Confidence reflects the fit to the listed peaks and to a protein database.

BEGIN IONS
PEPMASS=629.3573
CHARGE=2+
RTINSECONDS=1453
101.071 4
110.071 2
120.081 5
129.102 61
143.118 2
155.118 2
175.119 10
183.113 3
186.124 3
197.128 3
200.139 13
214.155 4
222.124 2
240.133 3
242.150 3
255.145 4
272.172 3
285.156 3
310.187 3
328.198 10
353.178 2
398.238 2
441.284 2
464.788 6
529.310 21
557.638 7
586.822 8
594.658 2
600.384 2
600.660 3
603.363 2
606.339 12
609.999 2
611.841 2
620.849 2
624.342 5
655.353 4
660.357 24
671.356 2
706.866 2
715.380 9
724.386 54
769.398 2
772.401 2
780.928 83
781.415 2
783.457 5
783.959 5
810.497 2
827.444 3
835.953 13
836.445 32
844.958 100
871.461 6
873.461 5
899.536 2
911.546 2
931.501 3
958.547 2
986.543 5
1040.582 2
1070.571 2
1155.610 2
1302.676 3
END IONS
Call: AVRDNVFAIPR - 0.90
Modified residues: none | Chemical formula: C56H92N18O15 | Theoretical neutral mass: 1256.6990 Da | Precursor mass error: +0.9 ppm | Bonds covered: 5 of 10 | From protein: Efflux transporter, RND family, MFP subunit (Amuc_0889, B2UQI7) | Residues: 299-309 | Precursor neutral mass: 1256.700 Da
Identified fragments: imm. F = 120.081, a2 = 143.118, y1 = 175.119, y2-NH3 = 255.145, y2 = 272.172, b3-NH3 = 310.187, y5 = 603.363, prec-NH3^2 = 620.849, b6 = 655.353, b8 = 873.461, y8 = 931.501, a9 = 958.547, b9 = 986.543, y9-NH3 = 1070.571

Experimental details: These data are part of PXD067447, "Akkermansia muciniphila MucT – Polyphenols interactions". Organism(s): Akkermansia muciniphila ATCC BAA-835. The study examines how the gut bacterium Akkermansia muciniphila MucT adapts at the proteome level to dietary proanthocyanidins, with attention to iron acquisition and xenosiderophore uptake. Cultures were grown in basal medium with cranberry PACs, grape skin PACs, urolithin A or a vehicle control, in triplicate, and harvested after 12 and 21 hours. The sample: strain: MucT (ATCC BAA-835); material: cells; medium: basal medium; treatment: vehicle control; time: 21 h. Digested with trypsin. Instrument: Orbitrap Exploris 480 (fragmentation by HCD).